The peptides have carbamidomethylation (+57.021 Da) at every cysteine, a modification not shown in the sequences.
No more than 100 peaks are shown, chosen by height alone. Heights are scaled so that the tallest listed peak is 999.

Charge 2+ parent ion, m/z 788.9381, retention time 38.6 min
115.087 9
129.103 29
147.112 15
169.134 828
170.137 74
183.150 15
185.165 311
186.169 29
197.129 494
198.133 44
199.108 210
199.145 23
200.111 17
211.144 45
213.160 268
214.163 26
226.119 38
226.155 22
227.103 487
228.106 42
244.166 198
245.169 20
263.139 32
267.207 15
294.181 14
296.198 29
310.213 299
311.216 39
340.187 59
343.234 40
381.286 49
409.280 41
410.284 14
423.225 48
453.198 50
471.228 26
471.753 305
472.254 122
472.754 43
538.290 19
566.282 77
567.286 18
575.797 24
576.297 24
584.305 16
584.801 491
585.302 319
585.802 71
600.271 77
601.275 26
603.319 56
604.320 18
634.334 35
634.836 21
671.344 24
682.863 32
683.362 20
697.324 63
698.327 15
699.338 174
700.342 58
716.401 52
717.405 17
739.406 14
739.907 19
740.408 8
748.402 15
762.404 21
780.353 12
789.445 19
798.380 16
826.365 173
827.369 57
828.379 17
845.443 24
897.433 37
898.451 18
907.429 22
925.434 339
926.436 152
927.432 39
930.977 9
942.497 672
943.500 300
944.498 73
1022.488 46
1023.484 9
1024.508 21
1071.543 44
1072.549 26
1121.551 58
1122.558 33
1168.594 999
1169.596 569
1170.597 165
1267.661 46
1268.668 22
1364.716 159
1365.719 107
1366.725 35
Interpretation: VLPVPQ[Deamidated]PEIMEVPK
Estimated probability: 0.99
Theoretical neutral mass: 1575.8582 Da
Error: +2.2 ppm
Intensity explained: 88%
Bonds covered: 12 of 13
Protein: Beta-casein (CSN2, P05814)
Protein positions: 90-103
Measured neutral mass: 1575.862 Da
Labelled peaks: 129.103 (y1-18), 147.112 (y1), 169.134 (int PV-28), 170.137 (int PV-28 iso1), 183.150 (int LP-28), 185.165 (a2), 186.169 (a2 iso1), 197.129 (int PV), 198.133 (int PV iso1), 199.108 (int PQ[Deamidated]-28), 200.111 (int PQ[Deamidated]-28 iso1), 211.144 (int LP), 213.160 (b2), 214.163 (b2 iso1), 226.155 (y2-18), 227.103 (int PQ[Deamidated]), 228.106 (int PQ[Deamidated] iso1), 244.166 (y2), 245.169 (y2 iso1), 294.181 (int PVP), 310.213 (b3), 311.216 (b3 iso1), 340.187 (int PEI), 343.234 (y3), 381.286 (a4), 409.280 (b4), 410.284 (b4 iso1), 423.225 (y7^2+), 453.198 (int PQ[Deamidated]PE), 471.228 (int PEIM), 471.753 (y8^2+), 472.254 (y8^2+ iso1), 472.754 (y8^2+ iso2), 566.282 (int PQ[Deamidated]PEI), 567.286 (int PQ[Deamidated]PEI iso1), 575.797 (y10-18^2+), 576.297 (y10-18^2+ iso1), 584.801 (y10^2+), 585.302 (y10^2+ iso1), 585.802 (y10^2+ iso2), 600.271 (int PEIME), 601.275 (int PEIME iso1), 603.319 (y5), 604.320 (y5 iso1), 634.334 (y11^2+), 634.836 (y11^2+ iso1), 682.863 (y12^2+), 683.362 (y12^2+ iso1), 697.324 (int PQ[Deamidated]PEIM), 698.327 (int PQ[Deamidated]PEIM iso1), 699.338 (int PEIMEV), 700.342 (int PEIMEV iso1), 716.401 (y6), 717.405 (y6 iso1), 739.406 (y13^2+), 739.907 (y13^2+ iso1), 740.408 (y13^2+ iso2), 845.443 (y7), 942.497 (y8), 943.500 (y8 iso1), 944.498 (y8 iso2), 1071.543 (y9), 1072.549 (y9 iso1), 1168.594 (y10), 1169.596 (y10 iso1), 1170.597 (y10 iso2), 1267.661 (y11), 1268.668 (y11 iso1), 1364.716 (y12), 1365.719 (y12 iso1), 1366.725 (y12 iso2)

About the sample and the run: The sample was taken from Homo sapiens. Fragmentation technique: HCD.